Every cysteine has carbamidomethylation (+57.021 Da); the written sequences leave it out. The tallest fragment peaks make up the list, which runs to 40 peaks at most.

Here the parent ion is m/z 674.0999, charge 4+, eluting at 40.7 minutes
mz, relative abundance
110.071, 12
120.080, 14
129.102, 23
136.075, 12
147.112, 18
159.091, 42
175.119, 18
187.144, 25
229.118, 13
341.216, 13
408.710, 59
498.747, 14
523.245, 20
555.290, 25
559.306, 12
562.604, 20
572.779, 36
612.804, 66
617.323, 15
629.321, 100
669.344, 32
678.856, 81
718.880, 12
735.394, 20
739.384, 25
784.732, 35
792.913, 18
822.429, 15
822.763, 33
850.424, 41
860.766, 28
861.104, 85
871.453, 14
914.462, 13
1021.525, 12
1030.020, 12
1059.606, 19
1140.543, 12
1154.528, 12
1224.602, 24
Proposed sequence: IDLHRPYVDDIVLVNDAGEPMRR
Match confidence: 0.99
Modified residues: none; Molecular formula: C117H189N35O36S; Mass error: -1.9 ppm; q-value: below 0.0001; Organism: Prevotella intermedia; Precursor neutral mass: 2692.370 Da; Residues the ladder does not order: H4-R5, P6-V8, N15-D16, A17-R22
Peaks accounted for: 110.071 = Imm-H; 136.075 = Imm-Y; 175.119 = y1; 229.118 = b2; 408.710 = y7^2; 523.245 = y9^2; 555.290 = b9^2; 572.779 = y10^2; 612.804 = b10^2; 629.321 = y11^2; 669.344 = b11^2; 678.856 = y12^2; 718.880 = b12^2; 735.394 = y13^2; 784.732 = y20^3; 792.913 = y14^2; 822.429 = y21^3; 822.763 = y21^3 13C; 850.424 = y15^2; 860.766 = y22^3; 1030.020 = y18^2; 1224.602 = b10

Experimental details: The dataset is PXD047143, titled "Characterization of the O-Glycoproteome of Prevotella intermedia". organism=Prevotella intermedia ATCC 25611 = DSM 20706. Sample details: strain: ATCC 25611. The sample was digested using trypsin. Instrument: Orbitrap Fusion Lumos.